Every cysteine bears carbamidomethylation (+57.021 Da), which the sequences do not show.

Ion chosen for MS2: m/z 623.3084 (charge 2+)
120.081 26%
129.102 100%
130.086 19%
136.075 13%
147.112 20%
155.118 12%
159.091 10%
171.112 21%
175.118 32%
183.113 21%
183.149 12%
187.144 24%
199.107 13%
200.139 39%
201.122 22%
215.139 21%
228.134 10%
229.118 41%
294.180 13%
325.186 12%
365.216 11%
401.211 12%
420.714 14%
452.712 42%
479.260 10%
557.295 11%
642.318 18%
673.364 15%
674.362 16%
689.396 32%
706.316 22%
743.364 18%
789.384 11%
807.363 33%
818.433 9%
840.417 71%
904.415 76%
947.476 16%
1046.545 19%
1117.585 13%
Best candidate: LDIPTGM(ox)TPER
Confidence: 99%
Alternatives: none close
Elemental formula: C52H88N14O19S
Calculated monoisotopic mass: 1244.6071 Da
Precursor mass error: -3.9 ppm
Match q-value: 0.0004
Protein match: Kinesin-like protein KIF11 (Kif11, Q6P9P6)
Position in protein: 918-928
Order not shown by the fragments: L1-D2, G6-T8, P9-E10
Fragment matches: 175.118 [y1], 201.122 [a2], 229.118 [b2], 401.211 [y3], 420.714 [y8-64^2+], 452.712 [y8^2+], 642.318 [y6-64], 706.316 [y6], 743.364 [y7-64], 807.363 [y7], 840.417 [y8-64], 904.415 [y8]
Likely interfering peptide: KAVEEPLNAFK, charge 2, m/z 623.34; its peaks: 147.112 [y1], 200.139 [b2], 294.180 [y2], 365.216 [y3], 479.260 [y4], 557.295 [b5], 689.396 [y6], 818.433 [y7], 947.476 [y8], 1046.545 [y9], 1117.585 [y10]

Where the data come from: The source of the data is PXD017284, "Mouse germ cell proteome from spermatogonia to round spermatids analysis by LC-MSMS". Derived from Mus musculus. Sample conditions: material: male germ cells; fraction: fraction 2. The proteins had been digested by trypsin. Tandem mass spectra were obtained on Q Exactive HF by means of HCD fragmentation.